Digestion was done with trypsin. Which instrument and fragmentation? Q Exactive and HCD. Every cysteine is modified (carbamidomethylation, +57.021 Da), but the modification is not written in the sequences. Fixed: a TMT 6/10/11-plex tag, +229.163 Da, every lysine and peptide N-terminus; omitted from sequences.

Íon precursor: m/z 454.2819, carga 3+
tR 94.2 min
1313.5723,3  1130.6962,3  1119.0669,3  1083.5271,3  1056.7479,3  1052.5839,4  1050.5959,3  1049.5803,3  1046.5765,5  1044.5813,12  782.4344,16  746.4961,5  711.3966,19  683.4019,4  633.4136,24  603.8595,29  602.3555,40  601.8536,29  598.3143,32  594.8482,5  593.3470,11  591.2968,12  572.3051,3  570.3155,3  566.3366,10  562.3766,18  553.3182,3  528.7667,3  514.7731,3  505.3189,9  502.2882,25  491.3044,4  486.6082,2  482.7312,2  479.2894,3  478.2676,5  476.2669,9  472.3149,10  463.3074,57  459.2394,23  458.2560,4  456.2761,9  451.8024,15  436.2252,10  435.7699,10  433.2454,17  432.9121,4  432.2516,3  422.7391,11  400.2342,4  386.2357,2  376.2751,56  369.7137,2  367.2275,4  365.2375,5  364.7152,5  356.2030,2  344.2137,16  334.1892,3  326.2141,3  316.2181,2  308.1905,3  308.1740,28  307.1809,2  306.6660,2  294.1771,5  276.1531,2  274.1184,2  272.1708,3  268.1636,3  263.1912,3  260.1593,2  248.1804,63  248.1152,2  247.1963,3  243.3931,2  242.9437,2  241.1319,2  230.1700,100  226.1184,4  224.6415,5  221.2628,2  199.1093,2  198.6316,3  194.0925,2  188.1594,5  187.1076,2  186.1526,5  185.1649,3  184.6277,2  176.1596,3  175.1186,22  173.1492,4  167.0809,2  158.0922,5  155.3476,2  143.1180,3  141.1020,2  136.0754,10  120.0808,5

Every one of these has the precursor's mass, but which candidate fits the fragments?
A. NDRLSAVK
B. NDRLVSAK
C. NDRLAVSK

C, i.e. NDRLAVSK. How many b and y ions match? 8 for A, 8 for B and 11 for C.

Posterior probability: 99%
Peak labels:
cleaved tag 230.1700
b3^2+ 308.1740
a1 316.2181
b1 344.2137
b4-NH3^2+ 356.2030
b4^2+ 364.7152
y5-NH3^2+ 365.2375
y1 376.2751
b5^2+ 400.2342
y6^2+ 451.8024
b2 459.2394
y2 463.3074
y3 562.3766
b3-NH3 598.3143
y4 633.4136
b4-NH3 711.3966
y5 746.4961
b5-NH3 782.4344